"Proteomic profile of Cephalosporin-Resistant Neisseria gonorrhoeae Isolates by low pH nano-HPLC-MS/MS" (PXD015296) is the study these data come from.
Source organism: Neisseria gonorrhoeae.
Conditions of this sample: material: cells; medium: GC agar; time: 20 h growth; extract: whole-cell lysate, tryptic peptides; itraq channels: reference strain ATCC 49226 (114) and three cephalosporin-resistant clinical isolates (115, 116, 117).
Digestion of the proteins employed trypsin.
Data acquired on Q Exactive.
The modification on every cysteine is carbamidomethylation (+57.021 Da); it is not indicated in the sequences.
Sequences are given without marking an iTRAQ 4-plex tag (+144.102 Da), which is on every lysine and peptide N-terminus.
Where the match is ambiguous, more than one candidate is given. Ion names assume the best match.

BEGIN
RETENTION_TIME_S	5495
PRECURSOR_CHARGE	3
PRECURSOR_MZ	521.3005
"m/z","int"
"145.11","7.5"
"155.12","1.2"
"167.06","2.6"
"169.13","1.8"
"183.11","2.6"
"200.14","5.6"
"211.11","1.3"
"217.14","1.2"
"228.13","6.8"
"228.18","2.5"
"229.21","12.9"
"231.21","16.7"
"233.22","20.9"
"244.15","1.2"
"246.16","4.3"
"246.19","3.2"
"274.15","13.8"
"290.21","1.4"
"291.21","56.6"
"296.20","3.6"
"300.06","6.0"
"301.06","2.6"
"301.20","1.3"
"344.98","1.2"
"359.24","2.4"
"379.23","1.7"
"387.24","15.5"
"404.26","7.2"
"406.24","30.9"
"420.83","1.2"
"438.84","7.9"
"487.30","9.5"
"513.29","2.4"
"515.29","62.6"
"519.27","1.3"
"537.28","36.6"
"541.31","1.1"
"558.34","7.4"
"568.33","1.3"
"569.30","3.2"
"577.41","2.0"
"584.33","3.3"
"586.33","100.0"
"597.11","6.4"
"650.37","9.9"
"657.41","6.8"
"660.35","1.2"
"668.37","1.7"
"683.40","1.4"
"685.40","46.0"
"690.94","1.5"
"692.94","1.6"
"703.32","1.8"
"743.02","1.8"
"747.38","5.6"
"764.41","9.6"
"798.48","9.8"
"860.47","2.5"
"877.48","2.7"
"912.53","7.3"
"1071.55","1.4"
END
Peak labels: [(291.21, "y1 +K"), (406.24, "y2 +D"), (537.28, "y3 +M"), (650.37, "y4 +L"), (764.41, "y5 +N"), (877.48, "y6 +L"), (274.15, "b1 +E"), (387.24, "b2 +L"), (515.29, "b3 +Q"), (586.33, "b4 +A"), (685.40, "b5 +V"), (798.48, "b6 +L"), (912.53, "b7 +N"), (519.27, "y3-H2O"), (747.38, "y5-NH3"), (860.47, "y6-NH3"), (569.30, "b4-NH3"), (668.37, "b5-NH3"), (246.16, "a1"), (359.24, "a2"), (487.30, "a3"), (558.34, "a4"), (657.41, "a5"), (200.14, "internal LN-CO"), (228.13, "internal LN"), (145.11, "whole tag")]
Top candidate: ELQAVLNLMDK
Confidence: 99%
Modified residues: only the fixed ones | Elemental formula: C63[13C]6H120N16[15N]2O20S | Precursor error: +0.5 ppm | Intensity explained: 78% | Cleavages seen: 10 of 10 | Neutral mass: 1560.880 Da